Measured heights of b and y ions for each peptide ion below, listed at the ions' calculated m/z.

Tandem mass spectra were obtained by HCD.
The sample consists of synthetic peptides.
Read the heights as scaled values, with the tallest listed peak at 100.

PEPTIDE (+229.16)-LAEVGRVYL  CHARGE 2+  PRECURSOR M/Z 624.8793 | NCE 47
132.102 4 y1
295.165 17 y2
343.254 42 b1
414.291 36 b2
428.266 20 b6^2+
477.800 1 b7^2+
543.334 100 b3
550.335 3 y4
559.332 3 b8^2+
607.356 5 y5
642.402 24 b4
699.424 20 b5
706.425 17 y6
835.467 4 y7
906.504 15 y8

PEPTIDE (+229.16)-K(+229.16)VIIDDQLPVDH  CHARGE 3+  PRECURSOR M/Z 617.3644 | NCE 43
156.077 78 y1
271.104 39 y2
294.218 13 b1^2+
343.752 27 b2^2+
370.172 4 y3
400.294 38 b3^2+
456.836 11 b4^2+
467.225 11 y4
514.349 37 b5^2+
571.863 100 b6^2+
587.428 13 b1
635.892 35 b7^2+
686.497 8 b2
692.434 1 b8^2+
799.581 7 b3
912.665 2 b4
1027.692 4 b5
1142.719 11 b6
1270.777 3 b7

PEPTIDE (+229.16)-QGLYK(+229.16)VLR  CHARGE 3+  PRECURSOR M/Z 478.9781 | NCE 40
175.119 100 y1
288.203 8 y2
358.229 20 b1
387.271 8 y3
415.250 30 b2
454.300 6 y5^2+
510.842 30 y6^2+
524.831 92 b5^2+
528.334 38 b3
539.353 21 y7^2+
574.366 33 b6^2+
691.398 23 b4
907.593 5 y5
1077.698 13 y7

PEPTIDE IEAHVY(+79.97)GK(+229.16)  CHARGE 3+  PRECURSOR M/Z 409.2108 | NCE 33
243.134 10 b2
376.276 44 y1
388.201 22 y4^2+
433.297 42 y2
456.731 100 y5^2+
492.249 53 y6^2+
556.771 30 y7^2+
676.327 81 y3
775.395 79 y4

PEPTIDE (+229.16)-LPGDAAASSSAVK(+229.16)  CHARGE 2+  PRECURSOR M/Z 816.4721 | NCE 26
343.254 100 b1
376.276 23 y1
440.307 1 b2
475.344 8 y2
497.328 1 b3
546.381 4 y3
612.355 40 b4
633.413 6 y4
645.349 50 y12^2+
683.393 5 b5
720.445 7 y5
754.430 6 b6
825.467 5 b7
878.514 10 y7
912.499 3 b8
949.552 7 y8
999.531 2 b9
1020.589 39 y9
1086.563 2 b10
1135.616 3 y10
1157.600 4 b11
1192.637 3 y11
1256.668 9 b12
1289.690 94 y12